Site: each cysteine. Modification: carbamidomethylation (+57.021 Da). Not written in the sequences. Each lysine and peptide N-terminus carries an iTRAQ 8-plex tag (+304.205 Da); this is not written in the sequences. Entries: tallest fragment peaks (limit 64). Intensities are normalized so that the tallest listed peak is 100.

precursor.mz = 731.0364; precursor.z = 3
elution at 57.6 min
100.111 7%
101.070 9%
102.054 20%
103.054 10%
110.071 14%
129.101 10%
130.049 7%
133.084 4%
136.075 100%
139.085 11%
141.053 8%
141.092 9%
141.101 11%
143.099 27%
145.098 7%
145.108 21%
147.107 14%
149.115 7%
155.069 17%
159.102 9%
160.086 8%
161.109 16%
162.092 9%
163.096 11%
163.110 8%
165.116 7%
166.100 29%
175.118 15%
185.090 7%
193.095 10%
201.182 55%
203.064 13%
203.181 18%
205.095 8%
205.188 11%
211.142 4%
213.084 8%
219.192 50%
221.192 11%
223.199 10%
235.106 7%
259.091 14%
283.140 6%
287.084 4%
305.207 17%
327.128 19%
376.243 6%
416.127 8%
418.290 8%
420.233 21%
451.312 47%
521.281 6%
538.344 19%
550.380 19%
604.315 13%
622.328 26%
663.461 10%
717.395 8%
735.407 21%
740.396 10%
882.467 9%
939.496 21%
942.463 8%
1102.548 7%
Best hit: DTTLFGYFSDSDSK
Chance of being right: 99%
Next best: nothing close
PTMs: only the fixed ones; Calculated monoisotopic mass: 2190.0942 Da; Mass error: -3.1 ppm; Bonds covered: 11 of 13; Observed mass: 2190.087 Da
Fragment ions: 136.075: immonium Y; 305.207: intact tag; 420.233: b1; 451.312: y1; 521.281: b2; 538.344: y2; 604.315: b3-H2O; 622.328: b3; 717.395: b4-H2O; 735.407: b4; 740.396: y4; 882.467: b5; 939.496: b6; 942.463: y6; 1102.548: b7

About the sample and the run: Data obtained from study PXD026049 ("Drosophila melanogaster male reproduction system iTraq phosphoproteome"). Taxon: Drosophila melanogaster. Male reproductive systems (testis, accessory gland, ejaculatory duct and bulb) dissected; proteins extracted, digested, iTRAQ-labelled, phosphopeptides enriched with TiO2; LC-MS/MS on Q Exactive HF. For digestion, trypsin was used. The fragmentation method was HCD, and the measurements were made on Q Exactive HF.